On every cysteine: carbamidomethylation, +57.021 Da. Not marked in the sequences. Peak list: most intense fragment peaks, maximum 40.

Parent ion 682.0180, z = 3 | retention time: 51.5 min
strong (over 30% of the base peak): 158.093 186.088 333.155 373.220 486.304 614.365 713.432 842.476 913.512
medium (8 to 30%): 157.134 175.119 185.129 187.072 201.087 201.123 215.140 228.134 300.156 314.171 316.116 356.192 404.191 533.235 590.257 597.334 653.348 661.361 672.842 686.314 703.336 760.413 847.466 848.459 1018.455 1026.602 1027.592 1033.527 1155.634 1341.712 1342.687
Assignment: NAFAEGIGEELAEVQLPTR - 99%
Modifications: none
Elemental formula: C89H142N24O31
Share of listed intensity explained: 86%
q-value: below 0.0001
Observed mass: 2043.032 Da
Residues whose order the peaks leave open: N1-A2, G8-E9, P17-T18
Labelled peaks: 913.512 -> y8 | 842.476 -> y7 | 614.365 -> y5 | 713.432 -> y6 | 373.220 -> y3 | 486.304 -> y4 | 333.155 -> b3 | 158.093 -> a2 | 186.088 -> b2 | 187.072 -> EG internal | 1026.602 -> y9 | 1018.455 -> b10 | 201.087 -> AE internal | 175.119 -> y1 | 703.336 -> b7 | 356.192 -> y3-NH3 | 228.134 -> VQ internal | 1341.712 -> y12 | 316.116 -> GEE internal | 533.235 -> b5 | 1155.634 -> y10 | 404.191 -> b4 | 590.257 -> b6 | 157.134 -> LA-CO internal | 300.156 -> EGI internal | 686.314 -> b7-NH3 | 597.334 -> y5-NH3 | 185.129 -> LA internal | 314.171 -> ELA internal

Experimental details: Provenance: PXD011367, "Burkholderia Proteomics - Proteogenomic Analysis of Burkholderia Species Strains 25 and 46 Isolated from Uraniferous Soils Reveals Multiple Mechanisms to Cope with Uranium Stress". Source organism: Burkholderia sp. H5.7(2011). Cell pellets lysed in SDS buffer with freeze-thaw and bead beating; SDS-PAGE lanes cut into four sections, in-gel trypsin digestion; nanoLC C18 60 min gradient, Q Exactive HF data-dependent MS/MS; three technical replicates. Recorded for this sample: strain: SRS-46; genome: SAMN08567954; material: cells; treatment: untreated (no uranium); dose: 0 µM uranium; time: 1 day; medium: 4 M medium with 0.04% yeast extract. Protease: trypsin.